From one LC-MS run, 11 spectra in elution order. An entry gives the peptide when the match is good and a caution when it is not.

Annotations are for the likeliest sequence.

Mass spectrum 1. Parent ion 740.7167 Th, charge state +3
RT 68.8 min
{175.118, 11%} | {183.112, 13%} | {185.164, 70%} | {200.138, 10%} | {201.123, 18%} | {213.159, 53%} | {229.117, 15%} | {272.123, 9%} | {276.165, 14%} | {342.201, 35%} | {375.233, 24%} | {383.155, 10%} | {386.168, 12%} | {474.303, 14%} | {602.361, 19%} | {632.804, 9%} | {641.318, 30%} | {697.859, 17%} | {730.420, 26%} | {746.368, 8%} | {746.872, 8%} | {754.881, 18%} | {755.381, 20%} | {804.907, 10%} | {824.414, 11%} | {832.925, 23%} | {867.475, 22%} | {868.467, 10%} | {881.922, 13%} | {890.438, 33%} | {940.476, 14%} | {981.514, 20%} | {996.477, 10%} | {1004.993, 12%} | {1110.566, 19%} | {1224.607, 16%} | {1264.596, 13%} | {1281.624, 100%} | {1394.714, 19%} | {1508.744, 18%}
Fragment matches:
- y1 +R, 175.118
- y2 +T, 276.165
- y3 +V, 375.233
- y4 +V, 474.303
- y5 +Q, 602.361
- y6 +Q, 730.420
- y7 +H, 867.475
- y8 +N, 981.514
- y10 +NE, 1224.607
- y11 +G, 1281.624
- y11++, 641.318
- y12 +I, 1394.714
- y12++, 697.859
- y13 +N, 1508.744
- y13++, 754.881
- y15++ +GV, 832.925
- y16++ +N[Deamidated], 890.438
- b2 +IV, 213.159
- b3 +E, 342.201
- b11, 1110.566
- y11-NH3, 1264.596
- y11-NH3++, 632.804
- y13-NH3++, 746.368
- y15-NH3++, 824.414
- y16-NH3++, 881.922
- a2, 185.164
- int VT-H2O, 183.112
- int VT, 201.123
- int VE, 229.117
- int VN[Deamidated]G, 272.123
- int N[Deamidated]GVN, 386.168
- y13-NH3++ isotope, 746.872
- y13++ isotope, 755.381
Sequence: IVEVN[Deamidated]GVNIGNENHQQVVTR
Estimated confidence: probable, 95%
Error: -0.5 ppm

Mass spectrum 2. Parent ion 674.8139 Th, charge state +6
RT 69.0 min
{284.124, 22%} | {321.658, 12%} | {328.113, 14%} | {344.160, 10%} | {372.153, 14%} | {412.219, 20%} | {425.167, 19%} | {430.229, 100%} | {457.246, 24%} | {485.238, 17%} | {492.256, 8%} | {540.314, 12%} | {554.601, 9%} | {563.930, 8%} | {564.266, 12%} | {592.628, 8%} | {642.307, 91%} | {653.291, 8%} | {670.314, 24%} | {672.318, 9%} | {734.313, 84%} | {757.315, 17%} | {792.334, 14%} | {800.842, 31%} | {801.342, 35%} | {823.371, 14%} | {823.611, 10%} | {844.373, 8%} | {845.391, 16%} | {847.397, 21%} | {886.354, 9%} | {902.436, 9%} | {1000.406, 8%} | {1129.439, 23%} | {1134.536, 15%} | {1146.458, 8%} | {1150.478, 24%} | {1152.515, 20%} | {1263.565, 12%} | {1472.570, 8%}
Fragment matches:
- y4, 430.229
- y6 +PD, 642.307
- y6++, 321.658
- y10, 1134.536
- b6, 757.315
- b7 +E, 886.354
- b8 +N, 1000.406
- b9 +E, 1129.439
- b13++, 800.842
- y4-H2O, 412.219
- b13-NH3++, 792.334
- int DPA, 284.124
- int PDD, 328.113
- int PDPD, 425.167
- int PADKK, 540.314
- b13++ isotope, 801.342
Sequence: KPDDWDENEKIDDPADKKPEDWDKPEH[Oxidation]IPDPDAK
Estimated confidence: unlikely, 15%
Not ruled out: KPDDWDENEKIDDPADKKPEDWDKP[Oxidation]EHIPDPDAK - unlikely, 15%
The doubt is over which residue is modified.

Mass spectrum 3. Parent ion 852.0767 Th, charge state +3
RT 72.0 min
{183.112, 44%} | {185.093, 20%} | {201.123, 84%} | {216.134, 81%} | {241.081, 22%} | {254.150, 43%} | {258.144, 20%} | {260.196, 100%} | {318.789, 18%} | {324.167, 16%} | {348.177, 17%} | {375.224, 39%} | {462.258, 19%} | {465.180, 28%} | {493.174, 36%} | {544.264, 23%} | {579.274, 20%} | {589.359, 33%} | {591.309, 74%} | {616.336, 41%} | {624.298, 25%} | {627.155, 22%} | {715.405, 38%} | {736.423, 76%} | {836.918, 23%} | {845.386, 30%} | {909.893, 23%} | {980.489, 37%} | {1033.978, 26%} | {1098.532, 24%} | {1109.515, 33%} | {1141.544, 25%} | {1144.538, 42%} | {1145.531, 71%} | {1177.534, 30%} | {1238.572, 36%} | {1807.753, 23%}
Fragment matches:
- y2 +IK, 260.196
- y3 +D, 375.224
- y5 +TI, 589.359
- y6 +F, 736.423
- y8 +DE, 980.489
- y9 +E, 1109.515
- y10 +E, 1238.572
- y17++, 1033.978
- y19++ +SK, 1141.544
- b2 +VT, 201.123
- b2-H2O, 183.112
- b3-H2O, 254.150
- int PS, 185.093
- int SK, 216.134
- int KE, 258.144
Sequence: VTASKPSKEEEEEEDEFTIDIK as its M+1 isotope
Estimated confidence: probable, 90%

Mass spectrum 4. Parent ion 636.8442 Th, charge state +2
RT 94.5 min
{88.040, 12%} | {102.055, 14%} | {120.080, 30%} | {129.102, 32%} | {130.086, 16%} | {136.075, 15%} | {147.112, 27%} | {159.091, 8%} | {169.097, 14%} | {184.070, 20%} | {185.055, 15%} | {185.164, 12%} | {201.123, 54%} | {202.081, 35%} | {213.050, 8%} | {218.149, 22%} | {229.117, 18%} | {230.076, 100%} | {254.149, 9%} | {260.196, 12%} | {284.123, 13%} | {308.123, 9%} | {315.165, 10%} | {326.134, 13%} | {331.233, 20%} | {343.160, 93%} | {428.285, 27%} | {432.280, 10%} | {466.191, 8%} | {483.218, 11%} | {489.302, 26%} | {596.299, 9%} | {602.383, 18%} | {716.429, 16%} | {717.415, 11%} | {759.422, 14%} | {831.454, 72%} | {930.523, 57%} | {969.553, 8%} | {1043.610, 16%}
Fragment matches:
- y1 +K, 147.112
- y2 +A, 218.149
- y3 +I, 331.233
- y4 +T, 432.280
- y5 +G, 489.302
- y6 +L, 602.383
- y7 +N, 716.429
- y8 +N[Deamidated], 831.454
- y9 +V, 930.523
- y10 +L, 1043.610
- b2 +ND, 230.076
- b3 +L, 343.160
- y1-H2O, 129.102
- y1-NH3, 130.086
- y2-NH3, 201.123
- b2-NH3, 213.050
- b3-NH3, 326.134
- a2, 202.081
- a3, 315.165
- int DL, 229.117
- immonium D, 88.040
Sequence: NDLVN[Deamidated]NLGTIAK
Estimated confidence: possible, 50%
Not ruled out: NDLVNN[Deamidated]LGTIAK - possible, 45%
The doubt is over which residue is modified.
Source protein: HSP90B (MEDL_30204, A0A8S3S5L7)

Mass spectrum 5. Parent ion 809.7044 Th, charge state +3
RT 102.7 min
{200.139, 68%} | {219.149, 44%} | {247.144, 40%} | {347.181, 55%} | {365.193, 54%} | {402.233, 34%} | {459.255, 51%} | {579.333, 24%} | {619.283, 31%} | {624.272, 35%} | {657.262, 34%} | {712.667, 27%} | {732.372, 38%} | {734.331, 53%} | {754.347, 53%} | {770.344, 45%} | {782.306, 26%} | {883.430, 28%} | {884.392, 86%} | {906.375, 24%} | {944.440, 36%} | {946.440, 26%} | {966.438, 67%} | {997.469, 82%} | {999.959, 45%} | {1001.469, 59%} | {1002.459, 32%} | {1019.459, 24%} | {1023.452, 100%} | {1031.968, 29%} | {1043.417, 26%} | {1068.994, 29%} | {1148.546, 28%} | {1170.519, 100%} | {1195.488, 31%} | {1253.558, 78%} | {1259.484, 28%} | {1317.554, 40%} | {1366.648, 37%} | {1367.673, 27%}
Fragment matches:
- y4, 402.233
- y5 +G, 459.255
- y6 +C[Carbamidomethyl], 619.283
- y7 +I, 732.372
- y9 +PD[Cation:Na], 966.438
- y10 +G, 1023.452
- y11 +F, 1170.519
- y12 +M[Oxidation], 1317.554
- y19++, 1031.968
- b3 +NLH, 365.193
- b6 +GDS, 624.272
- b8 +PY, 884.392
- b9 +L, 997.469
- y12-CH4SO, 1253.558
- y13-CH4SO, 1366.648
- y19-CH4SO++, 999.959
- b3-H2O, 347.181
- a2, 200.139
Sequence: NLHGDSPYLIM[Oxidation]FGPDIC[Carbamidomethyl]GPGTK + a sodium ion in place of a proton (+21.982 Da) (site open)
Estimated confidence: probable, 90%

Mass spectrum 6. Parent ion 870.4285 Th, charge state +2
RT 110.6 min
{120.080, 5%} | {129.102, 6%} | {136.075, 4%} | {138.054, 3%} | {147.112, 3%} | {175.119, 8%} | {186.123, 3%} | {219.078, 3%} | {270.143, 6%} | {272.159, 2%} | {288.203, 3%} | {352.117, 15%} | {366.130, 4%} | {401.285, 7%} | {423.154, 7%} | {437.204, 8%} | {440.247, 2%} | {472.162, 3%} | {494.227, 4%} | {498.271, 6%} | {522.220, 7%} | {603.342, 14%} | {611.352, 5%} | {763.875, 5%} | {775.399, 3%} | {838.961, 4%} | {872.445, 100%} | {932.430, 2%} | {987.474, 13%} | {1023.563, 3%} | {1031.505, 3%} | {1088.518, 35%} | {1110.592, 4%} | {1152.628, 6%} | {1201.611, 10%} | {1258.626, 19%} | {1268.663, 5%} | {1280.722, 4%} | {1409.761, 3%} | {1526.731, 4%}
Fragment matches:
- y1 +R, 175.119
- y9, 1023.563
- y10 +S, 1110.592
- y12 +GT, 1268.663
- immonium F, 120.080
Sequence: N[Deamidated]VPC[Carbamidomethyl]GTSGGVIIFFDR
Estimated confidence: possible, 45%
Not ruled out: NVPC[Carbamidomethyl]GTSGGVIIFFDR as its M+1 isotope - unlikely, 25%
Deamidation and a 13C precursor both add about 1 Da.

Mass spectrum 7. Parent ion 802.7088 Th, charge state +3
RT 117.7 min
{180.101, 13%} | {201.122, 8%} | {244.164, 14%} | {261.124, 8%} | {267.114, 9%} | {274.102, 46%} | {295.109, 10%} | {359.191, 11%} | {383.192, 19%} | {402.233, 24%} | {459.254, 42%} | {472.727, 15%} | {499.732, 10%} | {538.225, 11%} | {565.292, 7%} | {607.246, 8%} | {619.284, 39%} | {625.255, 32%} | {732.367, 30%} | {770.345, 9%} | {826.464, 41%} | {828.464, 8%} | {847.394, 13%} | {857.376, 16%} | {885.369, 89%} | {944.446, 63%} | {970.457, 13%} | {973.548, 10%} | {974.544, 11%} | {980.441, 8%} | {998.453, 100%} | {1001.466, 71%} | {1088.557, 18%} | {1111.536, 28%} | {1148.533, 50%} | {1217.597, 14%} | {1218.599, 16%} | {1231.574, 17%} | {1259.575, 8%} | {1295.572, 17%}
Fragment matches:
- y4, 402.233
- y5 +G, 459.254
- y6 +C[Carbamidomethyl], 619.284
- y7 +I, 732.367
- y8 +D, 847.394
- y9 +P, 944.446
- y9++, 472.727
- y10 +G, 1001.466
- y11 +F, 1148.533
- y12 +M[Oxidation], 1295.572
- b5, 538.225
- b6 +S, 625.255
- b8 +PY, 885.369
- b9 +L, 998.453
- b9++, 499.732
- b10 +I, 1111.536
- y12-CH4SO, 1231.574
- b6-H2O, 607.246
- b9-H2O, 980.441
- a2, 201.122
- a8, 857.376
- a9, 970.457
- int PY, 261.124
- int M[Oxidation]F-CO, 267.114
- int M[Oxidation]F, 295.109
- int GPDI, 383.192
Sequence: N[Deamidated]LHGDSPYLIM[Oxidation]FGPDIC[Carbamidomethyl]GPGTK
Estimated confidence: probable, 90%
Error: +0.6 ppm

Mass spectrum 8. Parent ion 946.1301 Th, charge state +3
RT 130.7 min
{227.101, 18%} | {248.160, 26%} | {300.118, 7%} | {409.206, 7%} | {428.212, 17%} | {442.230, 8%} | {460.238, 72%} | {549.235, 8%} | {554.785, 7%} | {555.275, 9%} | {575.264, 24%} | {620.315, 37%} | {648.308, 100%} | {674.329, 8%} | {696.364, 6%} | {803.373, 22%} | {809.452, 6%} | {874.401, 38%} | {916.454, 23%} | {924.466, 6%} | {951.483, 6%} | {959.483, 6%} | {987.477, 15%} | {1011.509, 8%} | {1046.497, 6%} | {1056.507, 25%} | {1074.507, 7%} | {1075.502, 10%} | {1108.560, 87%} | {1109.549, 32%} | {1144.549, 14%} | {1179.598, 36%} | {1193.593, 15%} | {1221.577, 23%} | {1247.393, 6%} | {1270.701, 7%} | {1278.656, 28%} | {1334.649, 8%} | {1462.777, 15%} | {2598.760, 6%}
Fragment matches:
- y2 +TK, 248.160
- y4 +PD, 460.238
- y5 +D, 575.264
- y6 +V, 674.329
- y7 +E, 803.373
- y8 +I, 916.454
- y10 +DI, 1144.549
- b4, 549.235
- b5 +V, 648.308
- b7 +PE, 874.401
- b8 +I, 987.477
- b9 +S, 1074.507
- b10 +F, 1221.577
- b11 +I, 1334.649
- y4-H2O, 442.230
- y9-H2O, 1011.509
- b9-H2O, 1056.507
- a8, 959.483
- int PE, 227.101
- b9 isotope, 1075.502
Sequence: RDNYVPEISFIDQNDIIEVDPDTK as its M+1 isotope
Estimated confidence: probable, 95%
Source protein: Small ribosomal subunit protein eS17 (MEDL_10275, A0A8S3QLB0)

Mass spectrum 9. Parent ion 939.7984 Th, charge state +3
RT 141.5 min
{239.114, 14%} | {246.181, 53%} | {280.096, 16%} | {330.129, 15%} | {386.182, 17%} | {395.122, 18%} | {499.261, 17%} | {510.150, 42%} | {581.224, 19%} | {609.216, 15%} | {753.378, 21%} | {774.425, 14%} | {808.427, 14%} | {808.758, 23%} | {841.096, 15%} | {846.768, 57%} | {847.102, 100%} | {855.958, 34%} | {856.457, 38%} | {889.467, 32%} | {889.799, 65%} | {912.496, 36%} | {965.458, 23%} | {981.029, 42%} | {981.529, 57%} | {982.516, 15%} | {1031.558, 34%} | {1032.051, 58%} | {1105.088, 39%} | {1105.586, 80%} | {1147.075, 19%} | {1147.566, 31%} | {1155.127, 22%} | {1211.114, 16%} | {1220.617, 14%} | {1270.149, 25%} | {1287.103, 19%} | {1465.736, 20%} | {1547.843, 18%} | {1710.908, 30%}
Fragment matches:
- y2 +VK, 246.181
- y6, 753.378
- y8 +PD, 965.458
- y10 +VR, 1220.617
- y13 +TLI, 1547.843
- y13++, 774.425
- y14 +Y, 1710.908
- y14++, 855.958
- y15++ +L, 912.496
- y16++ +H, 981.029
- y17++ +T, 1031.558
- y18++ +F, 1105.088
- y20+++ +DV, 808.427
- y21+++ +D, 846.768
- y22+++ +K, 889.467
- b2 +C[Trioxidation]K, 280.096
- b3 +D, 395.122
- b4 +D, 510.150
- b5 +V, 609.216
- a5, 581.224
- int DDV, 330.129
- int FTH, 386.182
- y20+++ isotope, 808.758
- y21+++ isotope, 847.102
- y14++ isotope, 856.457
- y22+++ isotope, 889.799
- y16++ isotope, 981.529
- y17++ isotope, 1032.051
- y18++ isotope, 1105.586
Sequence: C[Trioxidation]KDDVFTHLYTLIVRPDNTYEVK
Estimated confidence: possible, 60%

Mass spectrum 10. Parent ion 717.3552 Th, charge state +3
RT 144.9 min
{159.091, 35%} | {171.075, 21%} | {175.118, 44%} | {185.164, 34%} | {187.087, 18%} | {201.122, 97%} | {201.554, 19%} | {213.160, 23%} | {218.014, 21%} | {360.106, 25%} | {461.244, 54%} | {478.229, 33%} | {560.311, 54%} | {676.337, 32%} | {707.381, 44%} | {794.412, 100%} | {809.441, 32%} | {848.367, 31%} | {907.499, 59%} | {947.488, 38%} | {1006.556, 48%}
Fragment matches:
- y1 +R, 175.118
- y4 +GQT, 461.244
- y5 +V, 560.311
- y6 +F, 707.381
- y7 +S, 794.412
- y8 +L, 907.499
- y9 +V, 1006.556
- int IV-CO, 185.164
- int LS, 201.122
- int IV, 213.160
Sequence: IGSTDYDDYIVLSFVGQTR as its M+1 isotope
Estimated confidence: probable, 90%

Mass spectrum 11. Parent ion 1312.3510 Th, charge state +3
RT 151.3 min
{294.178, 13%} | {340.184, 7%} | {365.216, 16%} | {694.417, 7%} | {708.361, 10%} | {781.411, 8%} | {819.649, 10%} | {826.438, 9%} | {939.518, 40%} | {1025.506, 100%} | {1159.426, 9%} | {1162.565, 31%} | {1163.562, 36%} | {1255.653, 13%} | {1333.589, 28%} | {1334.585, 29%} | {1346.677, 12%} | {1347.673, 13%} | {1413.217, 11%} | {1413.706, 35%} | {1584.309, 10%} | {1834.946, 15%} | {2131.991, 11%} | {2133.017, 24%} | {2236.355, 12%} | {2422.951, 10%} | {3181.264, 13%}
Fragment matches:
- y6, 708.361
- y9 +PGY, 1025.506
- y10 +H, 1162.565
- y12 +AI, 1346.677
- y19, 2131.991
- y25++, 1413.217
- b4, 365.216
- int PPV, 294.178
- int IPE, 340.184
- y10 isotope, 1163.562
- y12 isotope, 1347.673
Sequence: GLPPVAAYLNIPEIIQIAQENEVDAIHPGYGFLSER as its M+1 isotope
Estimated confidence: possible, 40%
Not ruled out: GLPPVAAYLNIPEIIQIAQEN[Deamidated]EVDAIHPGYGFLSER - unlikely, 10%; GLPPVAAYLNIPEIIQ[Deamidated]IAQENEVDAIHPGYGFLSER - unlikely, 5%
Deamidation and a 13C precursor both add about 1 Da.

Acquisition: Organism: Mytilus edulis. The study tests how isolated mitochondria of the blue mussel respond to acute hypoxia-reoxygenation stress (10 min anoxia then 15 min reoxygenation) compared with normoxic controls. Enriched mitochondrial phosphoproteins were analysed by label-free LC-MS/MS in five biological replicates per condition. Proteins were digested with trypsin. Tandem mass spectra were obtained on Q Exactive.